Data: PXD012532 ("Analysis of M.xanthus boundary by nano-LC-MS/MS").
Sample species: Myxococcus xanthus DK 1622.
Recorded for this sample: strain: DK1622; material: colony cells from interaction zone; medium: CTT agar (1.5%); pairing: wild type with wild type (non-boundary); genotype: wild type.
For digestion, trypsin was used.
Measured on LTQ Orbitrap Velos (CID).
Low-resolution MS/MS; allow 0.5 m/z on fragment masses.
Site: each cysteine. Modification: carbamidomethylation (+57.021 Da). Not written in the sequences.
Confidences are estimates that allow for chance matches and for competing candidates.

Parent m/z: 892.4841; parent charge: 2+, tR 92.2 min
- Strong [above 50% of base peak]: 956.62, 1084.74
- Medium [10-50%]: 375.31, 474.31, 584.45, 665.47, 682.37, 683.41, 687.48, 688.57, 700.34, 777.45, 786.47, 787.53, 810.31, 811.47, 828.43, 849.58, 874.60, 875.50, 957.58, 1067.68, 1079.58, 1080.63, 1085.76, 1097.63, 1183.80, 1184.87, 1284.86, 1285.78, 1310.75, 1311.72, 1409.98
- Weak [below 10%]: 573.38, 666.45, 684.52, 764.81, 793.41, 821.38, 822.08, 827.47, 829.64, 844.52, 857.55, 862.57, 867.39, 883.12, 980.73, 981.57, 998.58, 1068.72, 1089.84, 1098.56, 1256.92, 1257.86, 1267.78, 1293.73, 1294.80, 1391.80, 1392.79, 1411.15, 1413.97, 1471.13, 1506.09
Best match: AANGGETVQGLVNVVLDK [99%]
Chemical formula: C76H130N22O27; Cleavages seen: 9 of 17; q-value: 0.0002; Stretches of unproven order: A1-G5, G10-L11, N13-V14, L16-K18
Fragment assignments: 375.31 y3; 474.31 y4; 682.37 b8-H2O; 687.48 y6; 688.57 y6 isotope; 700.34 b8; 786.47 y7; 787.53 y7 isotope; 811.47 b9-NH3; 828.43 b9; 867.39 b10-H2O; 956.62 y9; 957.58 y9 isotope; 998.58 b11; 1067.68 y10-NH3; 1068.72 y10-NH3 isotope; 1079.58 b12-H2O; 1080.63 b12-NH3; 1084.74 y10; 1085.76 y10 isotope; 1097.63 b12; 1098.56 b12 isotope; 1183.80 y11; 1184.87 y11 isotope; 1267.78 y12-NH3; 1284.86 y12; 1285.78 y12 isotope; 1293.73 b14-NH3; 1294.80 b14-NH3 isotope; 1310.75 b14; 1311.72 b14 isotope; 1391.80 b15-H2O; 1392.79 b15-NH3; 1413.97 y13